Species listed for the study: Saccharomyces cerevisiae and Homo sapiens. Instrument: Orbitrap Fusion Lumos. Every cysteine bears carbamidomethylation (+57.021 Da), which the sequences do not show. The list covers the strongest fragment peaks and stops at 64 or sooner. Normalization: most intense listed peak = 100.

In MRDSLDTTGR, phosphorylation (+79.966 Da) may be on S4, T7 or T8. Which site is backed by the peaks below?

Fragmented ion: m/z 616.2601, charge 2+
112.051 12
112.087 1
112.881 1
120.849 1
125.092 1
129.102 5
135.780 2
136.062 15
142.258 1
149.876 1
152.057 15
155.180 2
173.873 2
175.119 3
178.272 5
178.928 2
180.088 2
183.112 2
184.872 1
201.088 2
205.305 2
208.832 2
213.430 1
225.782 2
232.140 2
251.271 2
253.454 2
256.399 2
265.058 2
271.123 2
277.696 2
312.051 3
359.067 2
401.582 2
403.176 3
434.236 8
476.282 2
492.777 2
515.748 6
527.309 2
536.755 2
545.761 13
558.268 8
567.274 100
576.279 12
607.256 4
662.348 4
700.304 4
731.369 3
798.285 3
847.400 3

For y4+ at 434.236, y6+ at 662.348 and b6+ at 798.285, S4 gives a match and placement on T7 gives none. Take y4+ at 434.236, y6+ at 662.348 and b6+ at 798.285: this evidence fits S4 and not T8. The modification is on S4: MRDS[Phospho]LDTTGR.

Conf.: confident, 99%
Annotation:
| m/z | ion |
|---|---|
| 175.119 | y1+ |
| 232.140 | y2+ |
| 434.236 | y4+ |
| 662.348 | y6+ |
| 403.176 | b3+ |
| 798.285 | b6+ |
| 731.369 | y7-H3PO4+ |
| 271.123 | b2-NH3+ |
| 700.304 | b6-H3PO4+ |
| 567.274 | p-H3PO4++ |
| 607.256 | p-H2O++ |
| 112.087 | imm. R-NH3 |